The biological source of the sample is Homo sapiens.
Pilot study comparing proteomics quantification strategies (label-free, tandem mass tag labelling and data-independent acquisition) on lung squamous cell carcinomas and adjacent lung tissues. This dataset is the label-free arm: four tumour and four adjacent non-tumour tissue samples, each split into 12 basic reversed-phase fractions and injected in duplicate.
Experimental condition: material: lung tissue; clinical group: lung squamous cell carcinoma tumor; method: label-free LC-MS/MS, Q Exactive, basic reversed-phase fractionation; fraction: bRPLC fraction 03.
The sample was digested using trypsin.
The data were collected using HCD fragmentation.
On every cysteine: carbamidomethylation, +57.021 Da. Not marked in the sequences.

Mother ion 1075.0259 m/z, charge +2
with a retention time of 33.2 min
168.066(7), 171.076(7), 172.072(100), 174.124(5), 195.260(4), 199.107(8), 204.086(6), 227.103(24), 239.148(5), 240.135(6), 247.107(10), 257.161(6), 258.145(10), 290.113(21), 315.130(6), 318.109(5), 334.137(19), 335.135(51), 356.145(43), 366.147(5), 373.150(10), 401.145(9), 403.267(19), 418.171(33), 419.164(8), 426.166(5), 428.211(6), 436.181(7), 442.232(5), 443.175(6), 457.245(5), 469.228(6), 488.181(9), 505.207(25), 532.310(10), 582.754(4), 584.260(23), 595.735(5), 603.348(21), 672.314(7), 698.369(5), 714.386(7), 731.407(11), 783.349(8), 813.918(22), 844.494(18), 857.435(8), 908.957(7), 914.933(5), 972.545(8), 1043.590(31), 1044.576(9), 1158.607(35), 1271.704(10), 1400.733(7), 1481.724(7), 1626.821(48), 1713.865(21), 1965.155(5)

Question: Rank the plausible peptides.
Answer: [+43.0058]-QYTSPEEIDAQLQAEKQK, probability 99%

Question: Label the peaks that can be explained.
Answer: b1 172.07, b2 335.14, y14 1626.82, PEE internal 356.15, y10 1158.61, b3-H2O 418.17, y9 1043.59, b4-H2O 505.21, PE internal 227.10, PEEID internal 584.26, y14++ 813.92, y5 603.35, y15 1713.87, y3 403.27, y7 844.49, y6 731.41, y11 1271.70, y4 532.31, y2-NH3 258.15, y8 972.55, y15++ 857.44, b3-NH3 419.16, PE-CO internal 199.11, y12 1400.73, y6-NH3 714.39, b3 436.18, PEEI internal 469.23, DAQ internal 315.13, y2-H2O 257.16, SPEE internal 443.18, IDAQ internal 428.21, LQAE internal 442.23, b2-NH3 318.11

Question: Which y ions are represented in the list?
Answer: y3, y4, y5, y6, y7, y8, y9, y10, y11, y12, y14 and y15.